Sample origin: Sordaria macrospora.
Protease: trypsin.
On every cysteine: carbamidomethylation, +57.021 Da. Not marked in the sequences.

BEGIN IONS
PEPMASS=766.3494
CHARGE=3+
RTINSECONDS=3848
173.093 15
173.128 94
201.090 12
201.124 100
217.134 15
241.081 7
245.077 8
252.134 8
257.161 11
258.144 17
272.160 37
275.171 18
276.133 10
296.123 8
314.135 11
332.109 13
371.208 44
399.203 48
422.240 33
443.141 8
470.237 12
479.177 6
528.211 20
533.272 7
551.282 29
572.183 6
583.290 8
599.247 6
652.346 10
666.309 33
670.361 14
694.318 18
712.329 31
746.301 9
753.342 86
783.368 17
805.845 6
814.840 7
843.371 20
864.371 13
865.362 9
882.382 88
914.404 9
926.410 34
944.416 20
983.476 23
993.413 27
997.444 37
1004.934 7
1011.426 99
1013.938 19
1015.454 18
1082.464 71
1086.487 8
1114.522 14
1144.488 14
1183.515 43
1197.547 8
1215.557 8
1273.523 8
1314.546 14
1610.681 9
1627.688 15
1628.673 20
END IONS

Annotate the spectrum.
y2 at 275.171 | y3 at 422.240 | y4 at 551.282 | y5 at 666.309 | y6 at 753.342 | y7 at 882.382 | y8 at 1011.426 | y9 at 1082.464 | y10 at 1183.515 | y11 at 1314.546 | y14 at 1627.688 | b2 at 201.124 | b3 at 272.160 | b7 at 670.361 | b10 at 983.476 | b11 at 1114.522 | y2-H2O at 257.161 | y2-NH3 at 258.144 | y4-H2O at 533.272 | y7-H2O at 864.371 | y7-NH3 at 865.362 | y8-H2O at 993.413 | y18-NH3^2+ at 1004.934 | b7-H2O at 652.346 | a2 at 173.128 | int. TA at 173.093 | int. DE at 245.077 | int. PGP at 252.134 | int. FQ at 276.133 | int. PSE-H2O at 296.123 | int. PSE at 314.135 | int. ESD at 332.109 | int. PGPF at 399.203 | int. SDEF at 479.177 | int. PGPFPS at 583.290

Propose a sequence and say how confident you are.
{"SIAPGPFPSEMTAEESDEFQK": "99%"}